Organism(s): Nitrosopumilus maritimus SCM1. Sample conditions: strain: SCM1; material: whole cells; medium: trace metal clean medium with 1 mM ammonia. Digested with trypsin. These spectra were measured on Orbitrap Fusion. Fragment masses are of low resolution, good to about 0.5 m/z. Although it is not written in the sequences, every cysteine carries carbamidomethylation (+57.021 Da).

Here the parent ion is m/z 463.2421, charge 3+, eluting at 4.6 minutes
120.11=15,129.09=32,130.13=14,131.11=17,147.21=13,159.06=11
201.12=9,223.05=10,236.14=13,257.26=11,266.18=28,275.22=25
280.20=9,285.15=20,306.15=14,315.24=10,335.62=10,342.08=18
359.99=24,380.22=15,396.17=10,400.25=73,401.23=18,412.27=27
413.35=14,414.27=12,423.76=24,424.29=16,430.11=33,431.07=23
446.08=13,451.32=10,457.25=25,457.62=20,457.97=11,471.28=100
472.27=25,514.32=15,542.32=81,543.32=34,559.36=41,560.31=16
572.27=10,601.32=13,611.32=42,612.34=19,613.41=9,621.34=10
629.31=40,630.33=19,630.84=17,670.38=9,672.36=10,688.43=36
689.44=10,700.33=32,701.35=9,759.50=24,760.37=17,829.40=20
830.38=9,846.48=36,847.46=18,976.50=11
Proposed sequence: RQDAASAEFHKK (prob. 99%)
Elemental formula: C59H94N20O19 | Calculated monoisotopic mass: 1386.7004 Da | Error: +2.9 ppm | Explained intensity: 70% | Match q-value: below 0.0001 | Source protein: Chemotaxis protein (Nmar_0445, A9A5E2) | Residues: 351-362 | Protein's organism: Nitrosopumilus maritimus | Precursor neutral mass: 1386.704 Da | Residues the ladder does not order: R1-Q2
Labelled peaks:
120.11=15 = imm(F),129.09=32 = a1 or y1-H2O,130.13=14 = ?,131.11=17 = ?,147.21=13 = y1,159.06=11 = ?
201.12=9 = ?,223.05=10 = ?,236.14=13 = b4 2+,257.26=11 = y2-H2O or a2,266.18=28 = ?,275.22=25 = y2
280.20=9 = y4 2+,285.15=20 = b2,306.15=14 = ?,315.24=10 = b6 2+,335.62=10 = ?,342.08=18 = ?
359.99=24 = ?,380.22=15 = y6 2+,396.17=10 = ?,400.25=73 = b3,401.23=18 = b3 iso1,412.27=27 = y3
413.35=14 = ?,414.27=12 = ?,423.76=24 = y7 2+,424.29=16 = ?,430.11=33 = ?,431.07=23 = ?
446.08=13 = ?,451.32=10 = ?,457.25=25 = ?,457.62=20 = ?,457.97=11 = ?,471.28=100 = b4
472.27=25 = b4 iso1,514.32=15 = a5,542.32=81 = b5,543.32=34 = b5 iso1,559.36=41 = y4,560.31=16 = y4 iso1
572.27=10 = ?,601.32=13 = ?,611.32=42 = b6-H2O,612.34=19 = b6-H2O iso1,613.41=9 = ?,621.34=10 = b11 2+
629.31=40 = b6,630.33=19 = b6 iso1,630.84=17 = ?,670.38=9 = y5-H2O,672.36=10 = ?,688.43=36 = y5
689.44=10 = y5 iso1,700.33=32 = b7,701.35=9 = b7 iso1,759.50=24 = y6,760.37=17 = ?,829.40=20 = b8
830.38=9 = b8 iso1,846.48=36 = y7,847.46=18 = y7 iso1,976.50=11 = b9